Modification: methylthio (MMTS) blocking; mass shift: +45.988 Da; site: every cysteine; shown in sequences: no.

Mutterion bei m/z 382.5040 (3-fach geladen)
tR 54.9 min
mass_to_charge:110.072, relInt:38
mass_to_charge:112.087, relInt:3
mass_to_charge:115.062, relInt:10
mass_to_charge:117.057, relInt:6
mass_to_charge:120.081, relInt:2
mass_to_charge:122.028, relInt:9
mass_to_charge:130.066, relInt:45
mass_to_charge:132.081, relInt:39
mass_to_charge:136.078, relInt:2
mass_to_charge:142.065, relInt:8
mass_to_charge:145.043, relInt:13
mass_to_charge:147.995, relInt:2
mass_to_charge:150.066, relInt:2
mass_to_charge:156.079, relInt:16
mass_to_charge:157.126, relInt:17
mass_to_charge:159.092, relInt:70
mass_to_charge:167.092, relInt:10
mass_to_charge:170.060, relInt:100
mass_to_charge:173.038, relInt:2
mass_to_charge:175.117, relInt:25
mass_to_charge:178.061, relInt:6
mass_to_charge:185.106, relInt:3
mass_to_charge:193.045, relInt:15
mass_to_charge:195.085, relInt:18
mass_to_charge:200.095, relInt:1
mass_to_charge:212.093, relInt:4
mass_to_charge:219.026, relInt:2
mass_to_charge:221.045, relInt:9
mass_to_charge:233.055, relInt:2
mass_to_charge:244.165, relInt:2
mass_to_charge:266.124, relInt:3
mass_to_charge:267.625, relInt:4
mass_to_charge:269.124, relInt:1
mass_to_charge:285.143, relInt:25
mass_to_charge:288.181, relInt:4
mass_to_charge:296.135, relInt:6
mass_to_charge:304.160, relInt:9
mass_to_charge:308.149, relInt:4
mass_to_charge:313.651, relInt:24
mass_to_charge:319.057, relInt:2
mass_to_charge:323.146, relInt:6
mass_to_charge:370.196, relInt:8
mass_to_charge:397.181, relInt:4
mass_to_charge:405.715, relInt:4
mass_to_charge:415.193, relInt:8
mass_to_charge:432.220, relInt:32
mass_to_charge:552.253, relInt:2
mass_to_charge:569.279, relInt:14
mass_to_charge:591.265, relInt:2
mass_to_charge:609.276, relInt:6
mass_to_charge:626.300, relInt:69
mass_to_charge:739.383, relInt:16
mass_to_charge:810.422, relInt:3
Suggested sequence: WCAIGHQER
Assignment confidence: 99%
Other possibilities: none
Mods: only the fixed ones; Molecular formula: C48H72N16O13S2; Calculated mass: 1144.4906 Da; Intensity explained: 50%; Bond coverage: 7 of 8; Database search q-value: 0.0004; Source protein: Serotransferrin (TF, Q29443); Position in protein: 366-374; Taxon: Bos taurus; Precursor neutral mass: 1144.490 Da; Order taken from the database: W1-C2
Peaks accounted for: 175.117 y1 | 304.160 y2 | 432.220 y3 | 569.279 y4 | 285.143 y4^2 | 626.300 y5 | 313.651 y5^2 | 739.383 y6 | 370.196 y6^2 | 810.422 y7 | 405.715 y7^2 | 415.193 y3-NH3 | 552.253 y4-NH3 | 609.276 y5-NH3 | 266.124 internal HQ | 323.146 internal GHQ | 110.072 H immonium | 112.087 R-NH3 immonium | 159.092 W immonium

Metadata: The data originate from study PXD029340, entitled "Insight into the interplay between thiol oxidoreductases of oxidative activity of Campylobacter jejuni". The sample was taken from Campylobacter jejuni subsp. jejuni 81116. Periplasmic extracts (TSE osmotic shock), TCA precipitation, TCEP reduction, MMTS blocking, trypsin digestion, Oasis SPE; nanoAcquity UPLC BEH C18 (160 min ACN gradient) coupled to Q Exactive; pooled samples also measured in three m/z ranges. Recorded for this sample: strain: 81116; genome: CP000814; material: cells; extract: periplasmic proteins (osmotic shock, TCA precipitation); medium: BHI with 5% fetal bovine serum; time: 16-18 h; setting: microaerobic, 37 °C. Digestion was done with trypsin. Acquisition instrument: Q Exactive.